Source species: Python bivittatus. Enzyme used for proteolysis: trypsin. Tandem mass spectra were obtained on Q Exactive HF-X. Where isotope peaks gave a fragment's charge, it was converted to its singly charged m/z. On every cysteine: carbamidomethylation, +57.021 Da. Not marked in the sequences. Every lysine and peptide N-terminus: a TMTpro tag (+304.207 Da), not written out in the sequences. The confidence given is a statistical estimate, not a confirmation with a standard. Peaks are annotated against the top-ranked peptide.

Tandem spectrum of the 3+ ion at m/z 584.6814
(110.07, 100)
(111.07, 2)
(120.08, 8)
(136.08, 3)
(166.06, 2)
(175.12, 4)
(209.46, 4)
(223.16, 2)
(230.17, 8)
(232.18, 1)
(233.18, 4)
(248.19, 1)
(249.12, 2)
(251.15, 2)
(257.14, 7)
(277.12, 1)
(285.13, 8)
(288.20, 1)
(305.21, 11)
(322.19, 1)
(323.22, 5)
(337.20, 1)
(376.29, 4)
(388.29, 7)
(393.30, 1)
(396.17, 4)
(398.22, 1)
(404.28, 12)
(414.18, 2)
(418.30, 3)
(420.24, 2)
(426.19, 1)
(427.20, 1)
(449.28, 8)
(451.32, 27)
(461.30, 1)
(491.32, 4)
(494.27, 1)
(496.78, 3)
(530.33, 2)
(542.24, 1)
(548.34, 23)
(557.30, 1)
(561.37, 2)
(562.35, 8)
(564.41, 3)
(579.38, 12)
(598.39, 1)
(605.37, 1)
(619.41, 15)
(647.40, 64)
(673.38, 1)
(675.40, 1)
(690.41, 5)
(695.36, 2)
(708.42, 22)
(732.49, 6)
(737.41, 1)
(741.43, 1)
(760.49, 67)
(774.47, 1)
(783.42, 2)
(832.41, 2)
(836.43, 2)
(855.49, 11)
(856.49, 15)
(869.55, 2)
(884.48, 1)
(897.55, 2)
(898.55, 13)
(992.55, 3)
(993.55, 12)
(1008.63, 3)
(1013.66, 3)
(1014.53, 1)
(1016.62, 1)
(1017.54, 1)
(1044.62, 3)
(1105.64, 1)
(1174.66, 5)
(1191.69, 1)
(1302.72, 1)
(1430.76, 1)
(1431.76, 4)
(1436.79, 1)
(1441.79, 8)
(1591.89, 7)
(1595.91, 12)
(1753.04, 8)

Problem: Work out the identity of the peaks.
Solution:
  451.32 y1 +K
  579.38 y2 +Q
  708.42 y3 +E
  855.49 y4 +F
  992.55 y5 +H
  496.78 y5(2+)
  1105.64 y6 +I
  404.28 b1 +V
  491.32 b2 +S
  548.34 b3 +G
  647.40 b4 +V
  760.49 b5 +I
  897.55 b6 +H
  449.28 b6(2+)
  1044.62 b7 +F
  561.37 y2-H2O
  562.35 y2-NH3
  690.41 y3-H2O
  530.33 b3-H2O
  376.29 a1
  619.41 a4
  732.49 a5
  869.55 a6
  1016.62 a7
  223.16 int(IH-CO)
  249.12 int(FE-CO)
  251.15 int(IH)
  257.14 int(HF-CO)
  277.12 int(FE)
  285.13 int(HF)
  396.17 int(HFE-H2O)
  398.22 int(IHF)
  414.18 int(HFE)
  542.24 int(HFEQ)
  110.07 immonium H
  120.08 immonium F
  305.21 whole tag

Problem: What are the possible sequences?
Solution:
1. VSGVIHFEQK | confident, 99%

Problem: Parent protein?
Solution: Superoxide dismutase [Cu-Zn] (SOD1, A0A9F2QB32), residues 20 to 29.

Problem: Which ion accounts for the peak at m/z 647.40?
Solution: m/z 647.40 is assigned as b4, that is, the first 4 residues (VSGV), charge 1+.

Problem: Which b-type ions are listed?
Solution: b1, b2, b3, b4, b5, b6 and b7.